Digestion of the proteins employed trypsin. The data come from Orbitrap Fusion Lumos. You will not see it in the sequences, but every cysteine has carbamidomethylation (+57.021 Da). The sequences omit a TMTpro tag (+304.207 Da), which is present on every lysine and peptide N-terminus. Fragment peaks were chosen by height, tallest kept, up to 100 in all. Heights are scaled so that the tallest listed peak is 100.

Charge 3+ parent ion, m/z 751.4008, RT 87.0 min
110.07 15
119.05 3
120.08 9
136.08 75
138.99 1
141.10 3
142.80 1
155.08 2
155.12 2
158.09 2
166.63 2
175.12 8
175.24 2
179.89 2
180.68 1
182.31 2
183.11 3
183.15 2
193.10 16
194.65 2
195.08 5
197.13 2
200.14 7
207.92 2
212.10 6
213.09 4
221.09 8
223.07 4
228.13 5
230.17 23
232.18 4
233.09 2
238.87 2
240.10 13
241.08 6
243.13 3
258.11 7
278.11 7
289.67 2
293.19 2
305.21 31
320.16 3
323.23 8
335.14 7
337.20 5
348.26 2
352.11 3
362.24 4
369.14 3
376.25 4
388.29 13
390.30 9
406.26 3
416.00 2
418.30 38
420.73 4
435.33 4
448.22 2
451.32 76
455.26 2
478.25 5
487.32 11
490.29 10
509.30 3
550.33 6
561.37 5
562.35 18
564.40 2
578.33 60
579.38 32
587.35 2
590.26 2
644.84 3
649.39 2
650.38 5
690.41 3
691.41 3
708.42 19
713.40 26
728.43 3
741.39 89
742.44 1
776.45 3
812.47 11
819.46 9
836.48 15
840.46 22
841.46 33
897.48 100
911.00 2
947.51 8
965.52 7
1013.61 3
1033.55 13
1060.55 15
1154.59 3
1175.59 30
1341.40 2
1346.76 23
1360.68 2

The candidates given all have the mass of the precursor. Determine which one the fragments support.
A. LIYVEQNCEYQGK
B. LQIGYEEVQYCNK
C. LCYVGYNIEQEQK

C = LCYVGYNIEQEQK. b and y ions matched: 2 for A, 2 for B and 11 for C.

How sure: 99%
Annotation:
897.48  b5
741.39  b3
451.32  y1
136.08  immonium Y
578.33  b2
418.30  b1
579.38  y2
305.21  cleaved tag
713.40  a3
840.46  b4
708.42  y3
562.35  y2-NH3
193.10  internal GY-CO
1060.55  b6
836.48  y4
240.10  internal EQ-H2O
812.47  a4
819.46  y4-NH3
390.30  a1
947.51  y5-H2O
221.09  internal GY
200.14  internal NI-CO
335.14  internal GYN
258.11  internal EQ
965.52  y5
278.11  internal YN
550.33  a2
561.37  y2-H2O
228.13  internal NI
243.13  internal IE
320.16  internal YVG
690.41  y3-H2O
448.22  internal GYNI